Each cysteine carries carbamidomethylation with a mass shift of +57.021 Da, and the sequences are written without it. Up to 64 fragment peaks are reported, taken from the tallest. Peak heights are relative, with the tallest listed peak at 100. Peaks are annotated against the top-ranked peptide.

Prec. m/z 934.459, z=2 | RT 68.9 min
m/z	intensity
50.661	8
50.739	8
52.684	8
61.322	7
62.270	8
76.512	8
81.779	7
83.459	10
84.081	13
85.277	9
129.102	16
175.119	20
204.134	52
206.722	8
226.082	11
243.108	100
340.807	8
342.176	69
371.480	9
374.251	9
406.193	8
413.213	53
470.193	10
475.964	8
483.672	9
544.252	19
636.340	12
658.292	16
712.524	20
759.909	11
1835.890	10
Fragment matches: 84.081 immonium K-NH3; 175.119 y1+; 226.082 b2-NH3+; 243.108 b2+; 342.176 b3+; 374.251 y3+; 413.213 b4+; 544.252 b5+; 636.340 y5+; 658.292 b6+
Proposed sequence: NQVAMNPYNTVFDAKR (confidence 0.99)
Bonds covered: 8 of 15
Neutral mass: 1866.903 Da
Order taken from the database: N1-Q2, P7-V11, F12-D13, A14-K15

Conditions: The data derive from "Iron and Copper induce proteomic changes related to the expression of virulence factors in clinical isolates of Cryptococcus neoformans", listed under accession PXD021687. Sample source (organism): Cryptococcus neoformans VNI. Conditions of this sample: strain: clinical isolate 2807 (VNI); material: cytoplasmic protein extract of yeast cells; medium: minimal medium. Protease used: trypsin. MS/MS acquired on Q Exactive HF.